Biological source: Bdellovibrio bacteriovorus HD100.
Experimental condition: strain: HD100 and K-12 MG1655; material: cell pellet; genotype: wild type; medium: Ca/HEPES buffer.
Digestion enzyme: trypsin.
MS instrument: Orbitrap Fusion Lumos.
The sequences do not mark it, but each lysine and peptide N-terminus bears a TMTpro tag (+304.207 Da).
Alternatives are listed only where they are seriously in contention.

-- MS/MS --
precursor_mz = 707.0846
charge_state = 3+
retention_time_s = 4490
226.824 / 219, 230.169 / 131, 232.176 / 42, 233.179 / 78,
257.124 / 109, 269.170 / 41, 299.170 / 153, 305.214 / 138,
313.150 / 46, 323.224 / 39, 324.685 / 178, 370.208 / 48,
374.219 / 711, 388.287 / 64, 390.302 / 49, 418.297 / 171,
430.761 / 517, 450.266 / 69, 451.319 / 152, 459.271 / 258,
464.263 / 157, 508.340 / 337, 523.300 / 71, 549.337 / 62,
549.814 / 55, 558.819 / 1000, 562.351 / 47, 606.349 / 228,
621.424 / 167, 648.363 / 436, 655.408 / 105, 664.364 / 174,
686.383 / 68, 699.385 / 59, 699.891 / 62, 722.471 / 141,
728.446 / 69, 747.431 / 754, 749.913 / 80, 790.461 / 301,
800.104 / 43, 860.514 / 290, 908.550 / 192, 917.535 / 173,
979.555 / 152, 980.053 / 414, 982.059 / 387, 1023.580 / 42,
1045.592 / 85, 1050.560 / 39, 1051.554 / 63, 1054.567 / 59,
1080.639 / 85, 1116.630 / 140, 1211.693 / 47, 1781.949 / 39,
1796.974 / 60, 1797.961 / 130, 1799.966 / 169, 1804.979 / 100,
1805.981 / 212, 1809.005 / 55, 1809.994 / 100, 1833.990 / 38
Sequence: LMDKDWTIGK
Match probability: 0.99
Molecular formula: C78[13C]21H162N16[15N]6O25S
Mass error: -0.4 ppm
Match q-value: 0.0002
Source protein: SCO1/SenC family protein (Bd0285, Q6MR16)
Precursor neutral mass: 2118.232 Da
Stretches of unproven order: none
Peak assignments:
- 305.214: tag ion
- 390.302: a(1)
- 418.297: b(1)
- 451.319: y(1)
- 508.340: y(2)
- 549.337: b(2)
- 606.349: b(5)^2+
- 621.424: y(3)
- 664.364: b(3)
- 699.385: b(6)^2+
- 699.891: b(6)^2+ iso1
- 722.471: y(4)
- 728.446: y(7)^2+
- 749.913: b(7)^2+
- 908.550: y(5)
- 1023.580: y(6)
- 1211.693: b(5)